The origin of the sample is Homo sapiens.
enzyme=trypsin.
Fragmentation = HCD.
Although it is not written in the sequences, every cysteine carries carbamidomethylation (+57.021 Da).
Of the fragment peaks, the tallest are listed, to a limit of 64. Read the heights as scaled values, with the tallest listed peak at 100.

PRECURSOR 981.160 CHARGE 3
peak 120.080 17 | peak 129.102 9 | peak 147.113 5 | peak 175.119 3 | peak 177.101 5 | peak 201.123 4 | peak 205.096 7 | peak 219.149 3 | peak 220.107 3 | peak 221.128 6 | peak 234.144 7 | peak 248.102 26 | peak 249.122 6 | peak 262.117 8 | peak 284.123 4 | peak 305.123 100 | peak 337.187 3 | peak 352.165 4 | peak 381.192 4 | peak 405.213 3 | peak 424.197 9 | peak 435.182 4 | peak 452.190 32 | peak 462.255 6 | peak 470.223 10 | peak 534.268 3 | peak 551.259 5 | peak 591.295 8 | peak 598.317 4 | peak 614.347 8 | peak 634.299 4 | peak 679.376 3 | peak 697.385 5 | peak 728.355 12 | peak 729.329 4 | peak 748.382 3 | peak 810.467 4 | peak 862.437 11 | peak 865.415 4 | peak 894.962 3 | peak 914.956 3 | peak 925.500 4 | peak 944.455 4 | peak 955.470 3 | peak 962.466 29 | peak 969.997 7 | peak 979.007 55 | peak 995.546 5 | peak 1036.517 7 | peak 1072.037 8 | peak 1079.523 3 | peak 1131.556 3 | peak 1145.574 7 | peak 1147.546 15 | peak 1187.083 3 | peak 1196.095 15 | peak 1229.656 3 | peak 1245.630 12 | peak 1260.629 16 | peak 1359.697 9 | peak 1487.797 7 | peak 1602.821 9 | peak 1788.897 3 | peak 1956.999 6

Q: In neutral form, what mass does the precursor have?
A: 2940.458 Da, obtained as 3 × (m/z − 1.00728).

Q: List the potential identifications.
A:
  (carb)-GFGFVTFADPASVDKVLGQPHHELDSK, near certain

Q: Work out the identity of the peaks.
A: 120.080 [immonium F], 129.102 [y1-H2O], 147.113 [y1], 177.101 [int. FG-CO], 201.123 [int. VT], 205.096 [int. FG], 220.107 [a2], 221.128 [int. TF-CO], 234.144 [y2], 248.102 [b2], 249.122 [int. TF], 284.123 [int. ADP], 305.123 [b3], 352.165 [int. FGF], 405.213 [int. GFVT], 424.197 [a4], 452.190 [b4], 462.255 [y4], 470.223 [int. PASVD], 551.259 [b5], 591.295 [y5], 598.317 [int. PASVDK], 634.299 [b6-H2O], 728.355 [y6], 729.329 [int. PHHELD], 865.415 [y7], 894.962 [y16(2+)], 944.455 [y8-H2O], 962.466 [y8], 969.997 [y18-H2O(2+)], 979.007 [y18(2+)], 1036.517 [y19(2+)], 1072.037 [y20(2+)], 1145.574 [y21(2+)], 1147.546 [y10], 1187.083 [y22-H2O(2+)], 1196.095 [y22(2+)], 1245.630 [y23(2+)], 1260.629 [y11], 1359.697 [y12], 1487.797 [y13], 1602.821 [y14], 1956.999 [y18]

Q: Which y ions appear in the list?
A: y1, y2, y4, y5, y6, y7, y8, y10, y11, y12, y13, y14, y16, y18, y19, y20, y21, y22 and y23.

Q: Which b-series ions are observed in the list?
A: b2, b3, b4 and b5.

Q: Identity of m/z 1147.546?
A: For m/z 1147.546, the assignment is y10: the last 10 residues (GQPHHELDSK), charge 1+.